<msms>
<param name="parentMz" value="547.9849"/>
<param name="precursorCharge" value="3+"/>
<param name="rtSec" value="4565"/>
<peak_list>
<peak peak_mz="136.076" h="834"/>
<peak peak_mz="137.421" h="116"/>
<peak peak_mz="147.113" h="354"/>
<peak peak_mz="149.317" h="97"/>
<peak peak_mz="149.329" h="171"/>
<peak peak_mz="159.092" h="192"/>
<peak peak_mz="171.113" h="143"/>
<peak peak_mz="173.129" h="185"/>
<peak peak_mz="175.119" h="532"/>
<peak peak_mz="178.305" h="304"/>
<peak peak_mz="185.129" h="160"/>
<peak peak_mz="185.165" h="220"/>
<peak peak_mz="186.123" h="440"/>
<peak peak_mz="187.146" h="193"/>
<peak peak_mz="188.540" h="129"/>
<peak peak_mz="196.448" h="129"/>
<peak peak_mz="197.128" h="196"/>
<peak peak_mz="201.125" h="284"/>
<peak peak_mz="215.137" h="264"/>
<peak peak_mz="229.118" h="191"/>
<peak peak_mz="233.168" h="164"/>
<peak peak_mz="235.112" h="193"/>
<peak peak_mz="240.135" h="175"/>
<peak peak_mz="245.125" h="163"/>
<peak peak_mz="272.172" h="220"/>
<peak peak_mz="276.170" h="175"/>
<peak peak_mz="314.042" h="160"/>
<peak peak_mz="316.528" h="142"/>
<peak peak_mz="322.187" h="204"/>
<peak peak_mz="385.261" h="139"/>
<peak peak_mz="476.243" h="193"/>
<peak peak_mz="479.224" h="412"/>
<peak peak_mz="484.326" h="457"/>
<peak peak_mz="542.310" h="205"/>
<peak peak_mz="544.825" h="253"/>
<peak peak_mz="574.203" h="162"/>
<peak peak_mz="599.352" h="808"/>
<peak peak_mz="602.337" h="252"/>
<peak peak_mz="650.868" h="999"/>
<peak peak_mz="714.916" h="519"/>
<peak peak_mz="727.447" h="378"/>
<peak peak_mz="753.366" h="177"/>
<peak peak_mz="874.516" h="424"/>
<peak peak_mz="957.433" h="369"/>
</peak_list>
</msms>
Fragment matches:
| m/z | ion |
|---|---|
| 175.119 | y1 +R |
| 272.172 | y2 +P |
| 484.326 | y4 +VI |
| 599.352 | y5 +D |
| 727.447 | y6 +K |
| 874.516 | y7 +F |
| 544.825 | y9^2 +TL |
| 602.337 | y10^2 +D |
| 650.868 | y11^2 +P |
| 714.916 | y12^2 +K |
| 186.123 | a2 |
| 542.310 | precursor-17^3 |
| 187.146 | int. TL-28 |
| 197.128 | int. TL-18 |
| 215.137 | int. TL |
| 276.170 | int. FK |
What it could be:
#1 NVKPDTLFKDVIPR, probability 0.99
Chemical formula: C75H124N20O21 | Error: +4.8 ppm | Bond coverage: 10 of 13

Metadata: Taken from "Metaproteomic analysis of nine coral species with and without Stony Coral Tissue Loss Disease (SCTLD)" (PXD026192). Experimental condition: organism: Pseudodiploria strigosa; material: coral nubbin (tissue with skeleton). Enzymatic digestion was performed using trypsin. Instrument used: Orbitrap Fusion Lumos.